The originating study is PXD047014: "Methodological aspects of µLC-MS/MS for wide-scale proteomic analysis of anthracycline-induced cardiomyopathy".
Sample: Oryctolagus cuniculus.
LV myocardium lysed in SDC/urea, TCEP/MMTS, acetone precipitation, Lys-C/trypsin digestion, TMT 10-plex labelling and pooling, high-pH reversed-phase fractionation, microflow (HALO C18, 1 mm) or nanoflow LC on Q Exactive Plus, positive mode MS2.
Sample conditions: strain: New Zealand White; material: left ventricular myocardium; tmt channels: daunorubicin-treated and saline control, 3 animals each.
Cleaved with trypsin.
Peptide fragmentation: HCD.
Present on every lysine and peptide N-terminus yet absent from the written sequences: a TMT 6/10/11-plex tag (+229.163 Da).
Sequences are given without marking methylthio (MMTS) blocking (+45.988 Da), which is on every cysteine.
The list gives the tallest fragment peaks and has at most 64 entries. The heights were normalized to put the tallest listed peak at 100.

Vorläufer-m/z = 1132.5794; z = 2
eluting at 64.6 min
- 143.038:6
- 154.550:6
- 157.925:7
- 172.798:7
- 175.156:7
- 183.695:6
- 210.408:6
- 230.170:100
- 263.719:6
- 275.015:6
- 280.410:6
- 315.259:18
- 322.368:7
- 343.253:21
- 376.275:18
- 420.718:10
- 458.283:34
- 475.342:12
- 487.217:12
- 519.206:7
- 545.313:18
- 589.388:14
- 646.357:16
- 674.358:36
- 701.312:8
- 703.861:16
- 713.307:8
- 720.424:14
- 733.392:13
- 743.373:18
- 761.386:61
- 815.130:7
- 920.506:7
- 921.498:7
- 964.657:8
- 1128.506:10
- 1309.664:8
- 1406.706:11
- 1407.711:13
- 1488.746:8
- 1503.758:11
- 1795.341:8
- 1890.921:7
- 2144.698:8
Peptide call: LDSESPPPYEEAMNVK (confidence 99%)
PTMs: only the fixed ones; Chemical formula: C94[13C]8H160N20[15N]2O33S; Intensity explained: 75%; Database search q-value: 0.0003; Species: Oryctolagus cuniculus; Neutral mass: 2263.144 Da
Marked peaks: 376.275 = y(1) +K | 475.342 = y(2) +V | 589.388 = y(3) +N | 720.424 = y(4) +M | 920.506 = y(6) +EA | 1309.664 = y(9) +PYE | 1406.706 = y(10) +P | 703.861 = y(10)^2+ | 1503.758 = y(11) +P | 343.253 = b(1) +L | 458.283 = b(2) +D | 545.313 = b(3) +S | 674.358 = b(4) +E | 761.386 = b(5) +S | 743.373 = b(5)-18 | 315.259 = a(1) | 646.357 = a(4) | 733.392 = a(5) | 487.217 = int(PPYE) | 519.206 = int(PYEE) | 230.170 = whole tag | 1407.711 = y(10) isotope